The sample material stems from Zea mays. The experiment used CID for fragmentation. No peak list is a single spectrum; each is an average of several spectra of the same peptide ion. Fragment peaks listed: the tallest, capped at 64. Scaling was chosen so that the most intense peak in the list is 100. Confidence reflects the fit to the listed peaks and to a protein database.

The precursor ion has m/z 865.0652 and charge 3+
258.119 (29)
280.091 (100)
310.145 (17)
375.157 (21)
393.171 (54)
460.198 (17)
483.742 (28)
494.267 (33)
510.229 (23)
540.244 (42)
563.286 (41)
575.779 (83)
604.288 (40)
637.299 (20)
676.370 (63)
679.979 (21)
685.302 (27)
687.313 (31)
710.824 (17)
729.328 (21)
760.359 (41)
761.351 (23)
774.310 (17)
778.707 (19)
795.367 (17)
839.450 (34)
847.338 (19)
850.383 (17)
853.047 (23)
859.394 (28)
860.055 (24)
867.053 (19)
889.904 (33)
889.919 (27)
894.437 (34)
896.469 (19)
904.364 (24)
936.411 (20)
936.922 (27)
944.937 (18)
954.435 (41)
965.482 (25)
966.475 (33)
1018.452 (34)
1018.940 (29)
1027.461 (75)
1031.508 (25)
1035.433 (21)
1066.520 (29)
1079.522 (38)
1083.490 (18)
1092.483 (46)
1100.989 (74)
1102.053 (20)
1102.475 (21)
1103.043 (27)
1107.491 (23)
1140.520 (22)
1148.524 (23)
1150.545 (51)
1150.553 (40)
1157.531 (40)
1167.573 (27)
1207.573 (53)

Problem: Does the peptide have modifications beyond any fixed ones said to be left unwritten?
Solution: Yes. What should be reported: deamidation on N17 and carbamidomethylation on C24.

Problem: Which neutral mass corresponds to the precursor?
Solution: 2592.174 Da, where the mass equals 3 times (m/z − 1.00728).

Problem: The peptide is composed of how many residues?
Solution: Number of residues: 25.

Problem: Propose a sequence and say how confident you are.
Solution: HTAPGVLSMANAGPNTN[+0.9840]GSQFFIC[+57.0215]T 0.95

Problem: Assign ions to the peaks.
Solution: 280.091 (y2), 393.171 (y3), 540.244 (y4), 687.313 (y5), 310.145 (b3), 563.286 (b6), 676.370 (b7), 894.437 (b9), 965.482 (b10), 1079.522 (b11), 1150.553 (b12), 575.779 (b12++), 1207.573 (b13), 604.288 (b13++), 760.359 (b16++), 889.904 (b19++), 1027.461 (b21++), 1100.989 (b22++), 1157.531 (b23++), 375.157 (y3-H2O), 944.937 (b20-H2O++), 1018.452 (b21-H2O++), 1018.940 (b21-NH3++), 1092.483 (b22-NH3++), 1148.524 (b23-H2O++), 510.229 (internal SQFF)

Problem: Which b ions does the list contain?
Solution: b3, b6, b7, b9, b10, b11, b12, b13, b16, b19, b21, b22 and b23.